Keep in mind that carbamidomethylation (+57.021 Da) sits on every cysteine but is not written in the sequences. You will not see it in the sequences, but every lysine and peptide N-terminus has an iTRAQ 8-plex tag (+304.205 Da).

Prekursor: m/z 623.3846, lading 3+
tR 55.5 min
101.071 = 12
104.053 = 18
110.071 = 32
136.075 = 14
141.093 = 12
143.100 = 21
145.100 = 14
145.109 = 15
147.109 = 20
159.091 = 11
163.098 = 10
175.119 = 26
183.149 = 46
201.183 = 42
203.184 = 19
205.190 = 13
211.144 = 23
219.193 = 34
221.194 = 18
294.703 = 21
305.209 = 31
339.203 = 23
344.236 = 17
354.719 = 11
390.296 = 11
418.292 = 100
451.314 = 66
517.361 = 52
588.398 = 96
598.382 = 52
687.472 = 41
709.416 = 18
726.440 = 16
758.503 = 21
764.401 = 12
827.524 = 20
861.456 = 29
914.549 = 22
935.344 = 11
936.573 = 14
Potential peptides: {"IVAVASSPLQFK": 0.99}
Molecular formula: C73[13C]14H146N20[15N]2O22; Monoisotopic mass: 1867.1392 Da; Mass error: -3.9 ppm; Explained intensity: 61%; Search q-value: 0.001; Measured neutral mass: 1867.132 Da; Stretches of unproven order: P8-L9
Fragment annotation:
101.071 → imm. Q
183.149 → int PL-CO
211.144 → int PL
305.209 → intact tag
339.203 → int PLQ
390.296 → a1
418.292 → b1
451.314 → y1
517.361 → b2
588.398 → b3
598.382 → y2
687.472 → b4
709.416 → y3-NH3
726.440 → y3
758.503 → b5
827.524 → b6-H2O
914.549 → b7-H2O
936.573 → y5

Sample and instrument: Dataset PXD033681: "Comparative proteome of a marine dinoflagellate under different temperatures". Source organism: Prorocentrum donghaiense. The sample: material: cells; medium: K medium in filtered seawater (30 psu); itraq mix: 19, 22, 25 and 28 °C, two biological replicates each. Digested with trypsin. Fragmentation was carried out by HCD, with Q Exactive as the instrument.